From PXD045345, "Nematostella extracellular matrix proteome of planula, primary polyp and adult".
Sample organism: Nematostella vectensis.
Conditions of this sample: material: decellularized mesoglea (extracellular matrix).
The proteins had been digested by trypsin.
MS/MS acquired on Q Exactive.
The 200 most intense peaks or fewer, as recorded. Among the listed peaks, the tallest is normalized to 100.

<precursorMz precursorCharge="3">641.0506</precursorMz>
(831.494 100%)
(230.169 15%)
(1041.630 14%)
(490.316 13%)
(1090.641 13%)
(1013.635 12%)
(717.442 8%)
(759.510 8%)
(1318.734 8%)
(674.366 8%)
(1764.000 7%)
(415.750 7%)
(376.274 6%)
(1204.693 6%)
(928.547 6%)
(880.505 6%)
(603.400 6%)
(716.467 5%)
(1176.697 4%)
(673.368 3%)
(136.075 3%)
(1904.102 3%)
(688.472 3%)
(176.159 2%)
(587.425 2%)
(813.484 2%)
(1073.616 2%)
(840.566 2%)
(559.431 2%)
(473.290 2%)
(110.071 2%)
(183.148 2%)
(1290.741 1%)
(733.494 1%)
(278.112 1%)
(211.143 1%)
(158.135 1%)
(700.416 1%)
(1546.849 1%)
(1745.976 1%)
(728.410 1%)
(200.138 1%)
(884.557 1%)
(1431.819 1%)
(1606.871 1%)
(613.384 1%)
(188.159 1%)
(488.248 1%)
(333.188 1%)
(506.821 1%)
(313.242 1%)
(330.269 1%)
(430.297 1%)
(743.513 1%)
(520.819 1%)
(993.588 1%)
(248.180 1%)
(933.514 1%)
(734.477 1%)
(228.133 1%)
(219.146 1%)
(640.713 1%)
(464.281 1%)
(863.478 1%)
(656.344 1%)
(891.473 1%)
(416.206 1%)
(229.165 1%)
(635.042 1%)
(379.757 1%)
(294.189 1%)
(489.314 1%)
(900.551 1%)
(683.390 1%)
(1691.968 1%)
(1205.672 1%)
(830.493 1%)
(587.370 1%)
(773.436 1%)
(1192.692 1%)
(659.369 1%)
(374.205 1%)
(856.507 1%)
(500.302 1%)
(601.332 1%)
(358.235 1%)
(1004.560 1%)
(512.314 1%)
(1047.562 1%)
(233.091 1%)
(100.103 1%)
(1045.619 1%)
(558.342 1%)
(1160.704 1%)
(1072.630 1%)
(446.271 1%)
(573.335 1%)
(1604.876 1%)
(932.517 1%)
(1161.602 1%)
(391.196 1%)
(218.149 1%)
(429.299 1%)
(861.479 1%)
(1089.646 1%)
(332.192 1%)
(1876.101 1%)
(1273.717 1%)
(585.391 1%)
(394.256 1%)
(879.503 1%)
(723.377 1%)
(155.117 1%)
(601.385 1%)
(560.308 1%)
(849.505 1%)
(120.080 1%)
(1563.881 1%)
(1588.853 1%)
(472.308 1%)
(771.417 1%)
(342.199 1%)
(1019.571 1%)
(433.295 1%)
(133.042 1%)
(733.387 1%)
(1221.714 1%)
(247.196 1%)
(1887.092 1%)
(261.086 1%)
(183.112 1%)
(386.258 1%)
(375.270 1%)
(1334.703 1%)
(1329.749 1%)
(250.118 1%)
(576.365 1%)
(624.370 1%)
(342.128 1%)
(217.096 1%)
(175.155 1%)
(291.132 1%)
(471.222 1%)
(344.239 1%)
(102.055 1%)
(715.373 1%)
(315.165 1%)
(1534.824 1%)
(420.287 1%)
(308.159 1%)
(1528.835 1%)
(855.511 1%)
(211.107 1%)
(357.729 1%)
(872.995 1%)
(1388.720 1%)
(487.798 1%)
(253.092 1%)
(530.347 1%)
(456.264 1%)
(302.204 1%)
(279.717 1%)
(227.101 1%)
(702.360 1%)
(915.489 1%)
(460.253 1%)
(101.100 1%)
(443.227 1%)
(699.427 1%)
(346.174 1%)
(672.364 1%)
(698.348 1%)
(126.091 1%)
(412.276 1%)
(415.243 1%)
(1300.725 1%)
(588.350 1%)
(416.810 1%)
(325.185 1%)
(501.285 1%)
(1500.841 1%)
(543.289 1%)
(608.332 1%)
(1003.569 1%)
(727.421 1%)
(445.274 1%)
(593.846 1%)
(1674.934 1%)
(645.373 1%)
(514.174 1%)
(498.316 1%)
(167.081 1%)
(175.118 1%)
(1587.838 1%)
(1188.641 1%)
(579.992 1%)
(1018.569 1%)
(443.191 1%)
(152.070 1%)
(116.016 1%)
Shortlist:
- [TMT6plex]-K[TMT6plex]EDPLYNLNK[TMT6plex] (confidence 0.99)
Mods: a TMT 6/10/11-plex tag on the N-terminus, a TMT 6/10/11-plex tag on K1 and a TMT 6/10/11-plex tag on K10
Elemental formula: C79[13C]12H148N17[15N]3O24
Calculated monoisotopic mass: 1920.1289 Da
Explained intensity: 74%
Backbone bonds with an ion: 9 of 9
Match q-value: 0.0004
Source protein: Alpha actinin (NEMVEDRAFT_v1g206855, A7S4X0)
Position in protein: 194-203
Stretches of unproven order: none
Annotated peaks: 102.06 = imm(E), 136.08 = imm(Y), 183.15 = PL-28 internal, 200.14 = NL-28 internal, 211.14 = PL internal, 228.13 = NL internal, 230.17 = cleaved tag, 250.12 = YN-28 internal, 278.11 = YN internal, 302.20 = y3(2+), 342.13 = EDP internal, 374.21 = PLY internal, 376.27 = y1, 391.20 = LYN internal, 456.26 = b4-17(2+), 472.31 = y2-18, 473.29 = y2-17, 488.25 = PLYN internal, 490.32 = y2, 512.31 = b5-18(2+), 559.43 = a1, 585.39 = y3-18, 587.43 = b1, 593.85 = b6-18(2+), 601.33 = PLYNL internal, 603.40 = y3, 635.04 = parent-18(3+), 688.47 = a2, 699.43 = y4-18, 700.42 = y4-17, 715.37 = PLYNLN internal, 716.47 = b2, 717.44 = y4, 773.44 = b9(2+), 813.48 = b3-18, 831.49 = b3, 863.48 = y5-17, 880.51 = y5, 900.55 = a4, 928.55 = b4, 993.59 = y6, 1013.64 = a5, 1041.63 = b5, 1073.62 = y7-17, 1090.64 = y7, 1176.70 = a6, 1188.64 = y8-17, 1204.69 = b6, 1205.67 = y8, 1290.74 = a7, 1300.73 = b7-18, 1318.73 = b7, 1334.70 = y9, 1431.82 = b8, 1528.84 = b9-17